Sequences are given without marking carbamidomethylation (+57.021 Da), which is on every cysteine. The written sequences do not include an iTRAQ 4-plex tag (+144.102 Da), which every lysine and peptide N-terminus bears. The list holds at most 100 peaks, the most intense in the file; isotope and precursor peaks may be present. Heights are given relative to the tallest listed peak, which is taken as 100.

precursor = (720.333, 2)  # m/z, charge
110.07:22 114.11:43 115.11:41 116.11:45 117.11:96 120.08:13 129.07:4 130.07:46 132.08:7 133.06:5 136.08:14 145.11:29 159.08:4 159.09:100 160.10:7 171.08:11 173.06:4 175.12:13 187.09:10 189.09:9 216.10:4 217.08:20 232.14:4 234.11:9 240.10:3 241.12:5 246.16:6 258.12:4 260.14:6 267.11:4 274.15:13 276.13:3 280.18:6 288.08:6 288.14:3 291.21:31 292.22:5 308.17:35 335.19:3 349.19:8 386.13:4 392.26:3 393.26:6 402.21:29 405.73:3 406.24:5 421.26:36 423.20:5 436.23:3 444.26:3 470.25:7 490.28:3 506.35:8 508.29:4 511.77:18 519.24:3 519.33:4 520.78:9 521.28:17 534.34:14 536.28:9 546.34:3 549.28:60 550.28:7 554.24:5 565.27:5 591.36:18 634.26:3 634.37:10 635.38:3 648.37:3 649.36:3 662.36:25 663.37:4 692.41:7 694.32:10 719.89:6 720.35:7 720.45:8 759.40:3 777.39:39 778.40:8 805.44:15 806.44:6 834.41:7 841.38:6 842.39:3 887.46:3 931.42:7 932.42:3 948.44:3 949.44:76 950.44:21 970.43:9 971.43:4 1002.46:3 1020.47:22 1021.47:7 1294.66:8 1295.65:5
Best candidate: EQFLDGDAWTN
Posterior probability: 99%
Modifications: only the fixed ones
Formula: C61[13C]3H90N15[15N]O22
Protein: Calreticulin (Calr, P14211)
Protein positions: 25-35
Taxon: Mus musculus
Precursor neutral mass: 1438.651 Da
Peptide ends: one end was not made by the enzyme
Assigned peaks: tag reporter (114.11) | tag reporter (115.11) | tag reporter (116.11) | tag reporter (117.11) | F immonium (120.08) | y1 (133.06) | intact tag (145.11) | W immonium (159.09) | W immonium M+1 (160.10) | int. DG (173.06) | y2-18 (216.10) | y2-17 (217.08) | y2 (234.11) | a1 (246.16) | int. AW (258.12) | int. WT-28 (260.14) | b1 (274.15) | int. QF (276.13) | int. DGD (288.08) | int. WT (288.14) | b2 (402.21) | a3 (521.28) | b3 (549.28) | b3 M+1 (550.28) | a4 (634.37) | a4 M+1 (635.38) | b4 (662.36) | b4 M+1 (663.37) | b5 (777.39) | b5 M+1 (778.40) | b6 (834.41) | b7-18 (931.42) | b7-17 (932.42) | b7 (949.44) | b7 M+1 (950.44) | b8-18 (1002.46) | b8 (1020.47) | b8 M+1 (1021.47)

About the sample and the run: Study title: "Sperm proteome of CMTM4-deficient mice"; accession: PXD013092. The specimen is from Mus musculus. For digestion, trypsin was used. Tandem mass spectra were obtained on Q Exactive.